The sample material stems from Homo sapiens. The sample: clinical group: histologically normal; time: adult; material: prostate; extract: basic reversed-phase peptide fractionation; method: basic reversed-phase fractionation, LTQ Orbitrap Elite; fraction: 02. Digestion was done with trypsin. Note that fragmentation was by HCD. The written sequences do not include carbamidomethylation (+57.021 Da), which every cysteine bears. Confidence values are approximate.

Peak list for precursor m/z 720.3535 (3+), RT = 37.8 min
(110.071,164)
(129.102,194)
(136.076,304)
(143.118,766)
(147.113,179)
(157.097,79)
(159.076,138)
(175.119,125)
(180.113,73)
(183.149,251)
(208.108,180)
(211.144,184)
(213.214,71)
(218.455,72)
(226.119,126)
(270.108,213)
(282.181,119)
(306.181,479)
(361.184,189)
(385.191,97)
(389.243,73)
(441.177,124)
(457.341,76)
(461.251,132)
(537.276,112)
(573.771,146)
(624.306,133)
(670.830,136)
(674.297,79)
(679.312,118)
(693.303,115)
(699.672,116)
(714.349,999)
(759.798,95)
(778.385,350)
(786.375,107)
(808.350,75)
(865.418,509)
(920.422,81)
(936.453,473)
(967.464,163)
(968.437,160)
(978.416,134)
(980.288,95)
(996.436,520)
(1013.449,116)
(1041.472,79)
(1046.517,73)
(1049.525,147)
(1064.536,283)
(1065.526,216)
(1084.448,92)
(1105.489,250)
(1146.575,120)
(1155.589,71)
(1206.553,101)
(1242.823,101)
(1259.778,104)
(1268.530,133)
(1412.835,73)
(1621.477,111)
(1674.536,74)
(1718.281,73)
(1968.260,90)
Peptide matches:
1) QPAQN(deam)RESTPLASGPSSFQR (confidence 0.65)
2) QPAQ(deam)NRESTPLASGPSSFQR (confidence 0.35)
Protein match: Smoothelin (SMTN, P53814)
Position in protein: 307-326
Organism: Homo sapiens
Neutral mass: 2158.039 Da
Ions assigned (top candidate):
- int AS, 159.076
- y1+, 175.119
- int PL-CO, 183.149
- b2-H2O+, 208.108
- int PL, 211.144
- b2+, 226.119
- int PLA, 282.181
- y6++, 361.184
- y4+, 537.276
- y5+, 624.306
- b6-NH3+, 679.312
- prec-H2O+++, 714.349
- y7+, 778.385
- b7-NH3+, 808.350
- y8+, 865.418
- b18-NH3++, 920.422
- y9+, 936.453
- y18++, 967.464
- b9-NH3+, 996.436
- b9+, 1013.449
- y10+, 1049.525
- y11+, 1146.575
- b11-NH3+, 1206.553